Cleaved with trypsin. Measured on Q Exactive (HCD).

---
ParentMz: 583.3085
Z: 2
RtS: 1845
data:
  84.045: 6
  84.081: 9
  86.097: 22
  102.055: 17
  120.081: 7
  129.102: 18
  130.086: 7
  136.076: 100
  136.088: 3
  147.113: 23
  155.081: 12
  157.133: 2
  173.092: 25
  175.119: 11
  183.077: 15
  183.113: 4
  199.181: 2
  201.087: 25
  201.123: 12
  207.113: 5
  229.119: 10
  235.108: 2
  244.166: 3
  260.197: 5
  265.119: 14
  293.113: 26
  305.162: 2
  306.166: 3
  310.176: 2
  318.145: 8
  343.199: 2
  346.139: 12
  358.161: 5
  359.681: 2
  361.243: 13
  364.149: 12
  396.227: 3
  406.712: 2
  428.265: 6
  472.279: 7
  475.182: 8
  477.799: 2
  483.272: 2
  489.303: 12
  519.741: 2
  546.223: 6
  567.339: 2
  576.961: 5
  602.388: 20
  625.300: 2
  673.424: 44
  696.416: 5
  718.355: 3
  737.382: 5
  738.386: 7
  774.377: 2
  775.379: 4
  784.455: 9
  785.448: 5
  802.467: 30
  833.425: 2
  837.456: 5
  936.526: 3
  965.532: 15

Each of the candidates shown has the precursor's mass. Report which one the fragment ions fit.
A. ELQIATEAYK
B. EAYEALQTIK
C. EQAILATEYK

Answer: B

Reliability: 99%
Assigned peaks: immonium E-H2O 84.045; immonium K-NH3 84.081; immonium L/I 86.097; a1 102.055; y1-H2O 129.102; y1-NH3 130.086; immonium Y 136.076; y1 147.113; a2 173.092; b2-H2O 183.077; b2 201.087; internal-AY-CO 207.113; internal-AY 235.108; y2 260.197; internal-YE-CO 265.119; internal-YE 293.113; internal-LQT 343.199; b3-H2O 346.139; y3 361.243; b3 364.149; y4-NH3 472.279; b4-H2O 475.182; y8^2 483.272; y4 489.303; b5-H2O 546.223; y5 602.388; y6 673.424; y7-H2O 784.455; y7-NH3 785.448; y7 802.467; y8 965.532